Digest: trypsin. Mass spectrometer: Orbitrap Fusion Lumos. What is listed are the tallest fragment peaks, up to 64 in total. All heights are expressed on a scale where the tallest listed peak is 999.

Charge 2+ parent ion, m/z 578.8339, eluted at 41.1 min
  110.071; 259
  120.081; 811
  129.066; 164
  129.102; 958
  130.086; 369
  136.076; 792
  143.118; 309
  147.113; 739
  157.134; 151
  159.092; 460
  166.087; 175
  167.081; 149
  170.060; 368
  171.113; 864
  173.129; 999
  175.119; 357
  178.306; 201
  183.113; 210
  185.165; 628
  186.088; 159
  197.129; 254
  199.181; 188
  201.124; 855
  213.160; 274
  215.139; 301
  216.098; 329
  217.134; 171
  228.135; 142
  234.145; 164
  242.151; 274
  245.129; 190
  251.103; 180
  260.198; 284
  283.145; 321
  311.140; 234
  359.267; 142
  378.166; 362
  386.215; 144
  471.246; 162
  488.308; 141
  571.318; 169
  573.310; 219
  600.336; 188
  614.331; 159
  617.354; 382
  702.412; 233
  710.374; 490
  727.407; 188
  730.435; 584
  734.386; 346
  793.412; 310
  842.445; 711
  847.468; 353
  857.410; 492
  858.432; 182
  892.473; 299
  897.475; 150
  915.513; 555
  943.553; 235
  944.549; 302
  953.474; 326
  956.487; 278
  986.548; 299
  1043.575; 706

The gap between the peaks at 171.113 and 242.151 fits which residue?
Spacing 71.038 -> alanine (A), residue mass 71.037.

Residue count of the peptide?
11 residues in total.

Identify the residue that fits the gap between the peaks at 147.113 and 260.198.
Spacing 113.085 -> leucine or isoleucine (L/I), residue mass 113.084.

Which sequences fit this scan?
  LGAGQIEEVIK - 0.99

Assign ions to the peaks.
y1-H2O	129.102
y1-NH3	130.086
a2	143.118
y1	147.113
b2	171.113
internal GAG	186.088
b3	242.151
y2	260.198
y3	359.267
internal IEEV	471.246
y4	488.308
y5	617.354
y6	730.435
b9	897.475
y8	915.513
y9	986.548
y10	1043.575